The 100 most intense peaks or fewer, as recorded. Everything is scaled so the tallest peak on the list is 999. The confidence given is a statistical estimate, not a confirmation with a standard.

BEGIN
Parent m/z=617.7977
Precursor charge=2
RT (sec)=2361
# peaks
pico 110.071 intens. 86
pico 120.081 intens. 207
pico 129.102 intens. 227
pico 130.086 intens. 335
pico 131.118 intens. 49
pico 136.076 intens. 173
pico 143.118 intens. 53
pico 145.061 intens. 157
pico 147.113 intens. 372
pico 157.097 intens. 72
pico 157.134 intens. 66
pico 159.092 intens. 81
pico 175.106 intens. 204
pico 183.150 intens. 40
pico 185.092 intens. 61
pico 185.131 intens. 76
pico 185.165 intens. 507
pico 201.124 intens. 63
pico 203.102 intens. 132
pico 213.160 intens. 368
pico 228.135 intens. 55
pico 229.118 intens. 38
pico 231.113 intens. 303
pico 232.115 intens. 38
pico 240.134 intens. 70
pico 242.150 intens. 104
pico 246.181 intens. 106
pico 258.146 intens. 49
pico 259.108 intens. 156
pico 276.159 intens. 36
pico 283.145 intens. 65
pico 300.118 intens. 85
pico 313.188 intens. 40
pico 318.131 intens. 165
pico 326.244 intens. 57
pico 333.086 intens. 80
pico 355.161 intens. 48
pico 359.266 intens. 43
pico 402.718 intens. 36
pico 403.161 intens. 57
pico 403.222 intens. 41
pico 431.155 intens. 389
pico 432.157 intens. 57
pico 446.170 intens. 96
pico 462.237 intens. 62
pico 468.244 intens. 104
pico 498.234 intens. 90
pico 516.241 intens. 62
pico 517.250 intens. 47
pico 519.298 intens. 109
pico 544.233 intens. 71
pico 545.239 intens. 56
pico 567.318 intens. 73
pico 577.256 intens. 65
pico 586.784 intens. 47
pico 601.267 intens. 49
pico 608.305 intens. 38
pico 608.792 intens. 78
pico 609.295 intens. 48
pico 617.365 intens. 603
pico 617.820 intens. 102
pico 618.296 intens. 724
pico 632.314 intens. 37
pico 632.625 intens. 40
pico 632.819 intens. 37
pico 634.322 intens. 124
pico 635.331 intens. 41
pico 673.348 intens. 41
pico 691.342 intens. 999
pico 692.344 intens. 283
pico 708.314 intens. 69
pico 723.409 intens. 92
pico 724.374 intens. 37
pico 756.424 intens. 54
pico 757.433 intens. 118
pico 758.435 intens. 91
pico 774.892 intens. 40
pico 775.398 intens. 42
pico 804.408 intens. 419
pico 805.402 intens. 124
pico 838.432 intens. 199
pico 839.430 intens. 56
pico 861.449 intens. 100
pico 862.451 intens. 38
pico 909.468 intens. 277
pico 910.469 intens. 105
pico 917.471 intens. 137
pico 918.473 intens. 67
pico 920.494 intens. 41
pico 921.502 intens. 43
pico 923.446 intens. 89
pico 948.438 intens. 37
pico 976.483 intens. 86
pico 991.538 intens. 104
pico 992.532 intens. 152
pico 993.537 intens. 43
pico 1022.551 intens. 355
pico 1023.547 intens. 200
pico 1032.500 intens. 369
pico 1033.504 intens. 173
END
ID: TTDLLNDWEK
ID confidence: probable
Other contenders: none
Matched intensity: 24%
Bonds covered: 6 of 9
Observed mass: 1233.581 Da
Residues whose order the peaks leave open: L4-N6
Matched peaks: 147.113 y1, 276.159 y2, 462.237 y3, 577.256 y4, 917.471 y7, 1032.500 y8, 203.102 b2, 318.131 b3, 129.102 y1-H2O, 130.086 y1-NH3, 258.146 y2-H2O, 185.092 b2-H2O, 300.118 b3-H2O, 175.106 a2, 608.792 p-H2O 2+, 431.155 int(DWE), 159.092 immonium W, 432.157 int(DWE) 13C, 609.295 p-H2O 2+ 13C, 918.473 y7 13C, 1033.504 y8 13C

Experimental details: The sample comes from Scophthalmus maximus. Conditions of this sample: material: liver lipid droplets; time: 48 hours post-injection; treatment: PBS injection (control). The proteins had been digested by trypsin. Spectra were recorded on Q Exactive HF using HCD fragmentation.